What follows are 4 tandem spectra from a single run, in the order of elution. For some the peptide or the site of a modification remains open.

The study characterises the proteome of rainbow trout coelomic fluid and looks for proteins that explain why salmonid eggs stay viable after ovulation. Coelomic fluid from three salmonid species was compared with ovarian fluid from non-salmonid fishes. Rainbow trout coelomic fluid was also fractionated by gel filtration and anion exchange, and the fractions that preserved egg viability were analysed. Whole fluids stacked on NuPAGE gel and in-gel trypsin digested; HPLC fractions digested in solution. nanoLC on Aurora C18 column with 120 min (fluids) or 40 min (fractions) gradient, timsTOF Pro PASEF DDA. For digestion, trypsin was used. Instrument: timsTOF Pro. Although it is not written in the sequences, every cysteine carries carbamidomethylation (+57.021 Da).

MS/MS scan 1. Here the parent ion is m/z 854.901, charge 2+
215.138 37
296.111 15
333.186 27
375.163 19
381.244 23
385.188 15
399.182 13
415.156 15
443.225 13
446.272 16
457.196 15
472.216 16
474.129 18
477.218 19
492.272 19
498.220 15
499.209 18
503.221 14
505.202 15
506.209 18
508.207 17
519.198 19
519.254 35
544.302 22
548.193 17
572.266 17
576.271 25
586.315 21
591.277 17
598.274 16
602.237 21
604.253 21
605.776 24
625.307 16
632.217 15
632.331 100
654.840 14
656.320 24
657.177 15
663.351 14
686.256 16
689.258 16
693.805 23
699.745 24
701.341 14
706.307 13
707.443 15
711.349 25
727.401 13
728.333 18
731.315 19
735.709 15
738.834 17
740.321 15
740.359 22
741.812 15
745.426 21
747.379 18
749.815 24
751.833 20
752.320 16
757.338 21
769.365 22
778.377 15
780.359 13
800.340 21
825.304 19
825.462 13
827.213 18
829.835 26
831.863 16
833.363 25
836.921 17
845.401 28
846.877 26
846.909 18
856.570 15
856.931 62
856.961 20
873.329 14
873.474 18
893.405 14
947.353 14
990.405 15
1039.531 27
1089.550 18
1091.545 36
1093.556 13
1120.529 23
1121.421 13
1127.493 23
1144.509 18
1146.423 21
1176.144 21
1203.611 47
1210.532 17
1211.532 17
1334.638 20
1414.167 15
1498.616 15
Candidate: TLCMNSEQILADGTR
Estimated confidence: confident, 99%
Measured neutral mass: 1707.787 Da
Matched peaks:
mz,ion
333.186,y3
519.254,y5
632.331,y6
745.426,y7
873.474,y8
1089.550,y10
1203.611,y11
1334.638,y12
215.138,b2
375.163,b3
506.209,b4
727.401,y7-18
738.834,y13-18^2
602.237,b5-18
947.353,b8-17

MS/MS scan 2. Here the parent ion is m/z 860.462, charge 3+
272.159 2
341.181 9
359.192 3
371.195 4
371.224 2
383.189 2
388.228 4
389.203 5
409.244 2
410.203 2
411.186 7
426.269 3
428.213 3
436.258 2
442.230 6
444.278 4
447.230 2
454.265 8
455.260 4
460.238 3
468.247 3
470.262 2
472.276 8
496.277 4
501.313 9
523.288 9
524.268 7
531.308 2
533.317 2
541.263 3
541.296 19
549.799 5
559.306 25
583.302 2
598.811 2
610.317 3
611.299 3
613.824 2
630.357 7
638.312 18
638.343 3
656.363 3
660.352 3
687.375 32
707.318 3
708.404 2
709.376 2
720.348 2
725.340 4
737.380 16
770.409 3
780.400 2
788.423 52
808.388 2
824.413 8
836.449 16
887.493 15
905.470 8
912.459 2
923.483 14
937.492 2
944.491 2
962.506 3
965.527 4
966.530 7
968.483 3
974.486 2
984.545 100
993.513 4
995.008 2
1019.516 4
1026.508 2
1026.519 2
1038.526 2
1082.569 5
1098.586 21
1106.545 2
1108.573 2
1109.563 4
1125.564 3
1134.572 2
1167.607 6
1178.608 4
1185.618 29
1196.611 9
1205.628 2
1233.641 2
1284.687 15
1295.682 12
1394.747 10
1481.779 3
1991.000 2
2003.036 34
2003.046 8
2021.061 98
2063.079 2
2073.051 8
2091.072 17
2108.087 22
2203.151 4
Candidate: AVTSLSPPTDLNVVSNPVTGELNVR
Estimated confidence: confident, 99%
Measured neutral mass: 2578.364 Da
Matched peaks:
mz,ion
388.228,y3
501.313,y4
630.357,y5
687.375,y6
788.423,y7
887.493,y8
984.545,y9
1098.586,y10
549.799,y10^2
1185.618,y11
1284.687,y12
962.506,y18^2
2021.061,y19
2108.087,y20
272.159,b3
359.192,b4
472.276,b5
559.306,b6
656.363,b7
1082.569,b11
1196.611,b12
1295.682,b13
1394.747,b14
1481.779,b15
770.409,y7-18
966.530,y9-18
1167.607,y11-18
905.470,y17-17^2
2003.046,y19-18
2091.072,y20-17
2203.151,y21-18
341.181,b4-18
454.265,b5-18
541.296,b6-18
638.343,b7-18
836.449,b9-18
1178.608,b12-18
444.278,a5
531.308,a6
383.189,int SPPT
389.203,int TSLS
411.186,int PPTD
426.269,int LNVV
442.230,int DLNV
524.268,int PPTDL
541.263,int PTDLN
638.312,int PPTDLN

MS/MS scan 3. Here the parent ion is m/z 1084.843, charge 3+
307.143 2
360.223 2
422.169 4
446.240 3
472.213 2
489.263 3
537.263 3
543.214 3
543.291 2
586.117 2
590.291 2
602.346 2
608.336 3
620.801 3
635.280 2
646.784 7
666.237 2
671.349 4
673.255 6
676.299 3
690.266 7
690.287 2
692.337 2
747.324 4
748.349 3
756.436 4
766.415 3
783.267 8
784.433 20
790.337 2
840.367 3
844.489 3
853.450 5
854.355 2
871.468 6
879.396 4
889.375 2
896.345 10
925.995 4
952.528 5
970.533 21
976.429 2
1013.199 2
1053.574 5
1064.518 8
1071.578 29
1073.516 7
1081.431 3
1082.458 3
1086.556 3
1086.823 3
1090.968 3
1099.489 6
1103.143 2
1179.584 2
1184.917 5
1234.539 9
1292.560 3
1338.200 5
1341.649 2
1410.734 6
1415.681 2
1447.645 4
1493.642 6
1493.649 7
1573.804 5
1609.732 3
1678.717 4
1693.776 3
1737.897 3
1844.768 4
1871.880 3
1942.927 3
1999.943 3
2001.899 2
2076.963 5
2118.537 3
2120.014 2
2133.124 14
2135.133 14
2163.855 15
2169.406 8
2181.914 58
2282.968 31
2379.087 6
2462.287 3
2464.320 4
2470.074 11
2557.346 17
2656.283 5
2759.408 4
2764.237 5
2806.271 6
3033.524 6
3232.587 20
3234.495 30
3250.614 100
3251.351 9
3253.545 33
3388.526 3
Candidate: RAEDYPIDLYFLM[Oxidation]DLSDSM[Oxidation]QTNLENVK
Estimated confidence: probable, 90%
Measured neutral mass: 3251.507 Da
Matched peaks:
mz,ion
360.223,y3
489.263,y4
602.346,y5
1179.584,y10
590.291,y10^2
1609.732,y14
472.213,b4
635.280,b5
1073.516,b9
537.263,b9^2
692.337,b11^2
1871.880,b15
2764.237,b23
Probable co-eluting peptide: QLGFPGAISVTPGGQYGEGSGPIWLDDMNCK (3+), giving y2 307.143, b4 446.240, b5 543.291, b7 671.349, b8 784.433, b9 871.468, b10 970.533, b11 1071.578, b15 1410.734, b16 1573.804, y15 1678.717, y27 2806.271

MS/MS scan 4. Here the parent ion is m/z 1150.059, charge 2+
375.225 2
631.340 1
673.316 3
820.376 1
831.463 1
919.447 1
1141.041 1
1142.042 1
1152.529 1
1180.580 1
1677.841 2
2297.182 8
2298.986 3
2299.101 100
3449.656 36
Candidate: VGSSENVFVEAQDYSGAAIEVK
Estimated confidence: possible, 60%
Measured neutral mass: 2298.103 Da
Matched peaks:
mz,ion
375.225,y3
1180.580,y11
673.316,b7
820.376,b8
919.447,b9
1141.041,prec-18^2
2299.101,prec